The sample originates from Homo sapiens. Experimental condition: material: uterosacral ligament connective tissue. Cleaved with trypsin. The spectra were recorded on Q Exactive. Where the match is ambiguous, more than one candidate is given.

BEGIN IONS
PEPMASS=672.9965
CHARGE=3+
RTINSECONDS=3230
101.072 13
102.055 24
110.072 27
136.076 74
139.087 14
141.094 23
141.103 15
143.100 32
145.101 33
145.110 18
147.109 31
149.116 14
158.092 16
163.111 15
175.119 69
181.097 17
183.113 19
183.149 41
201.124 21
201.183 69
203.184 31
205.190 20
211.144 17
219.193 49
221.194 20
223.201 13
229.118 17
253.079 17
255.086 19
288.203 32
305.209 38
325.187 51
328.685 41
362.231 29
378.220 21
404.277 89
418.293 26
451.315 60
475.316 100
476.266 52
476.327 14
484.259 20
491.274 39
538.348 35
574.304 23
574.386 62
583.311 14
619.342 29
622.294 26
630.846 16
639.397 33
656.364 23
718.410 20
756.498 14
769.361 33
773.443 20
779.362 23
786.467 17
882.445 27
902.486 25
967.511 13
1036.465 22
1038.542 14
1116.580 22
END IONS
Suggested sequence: [iTRAQ8plex]-GEC[Carbamidomethyl]QAEGVLFFQGDR
Match confidence: 0.99
PTMs: an iTRAQ 8-plex tag on the N-terminus and carbamidomethylation on C3 | Formula: C80[13C]7H133N24[15N]O28S | Mass error: -0.1 ppm | Bonds covered: 9 of 14 | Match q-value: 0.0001 | From protein: Hemopexin (HPX, P02790) | Residues: 152-166 | Species: Homo sapiens | Measured neutral mass: 2015.968 Da | Order not fixed by the main ion series: C3-Q4, A5-E6, F11-D14
Peak assignments: y1 = 175.119 | b2 = 491.274 | y6 = 769.361 | b1 = 362.231 | y7 = 882.445 | y5 = 622.294 | immonium E = 102.055 | b4 = 779.362 | b7 = 1036.465 | y1-NH3 = 158.092 | y9 = 1038.542 | immonium Q = 101.072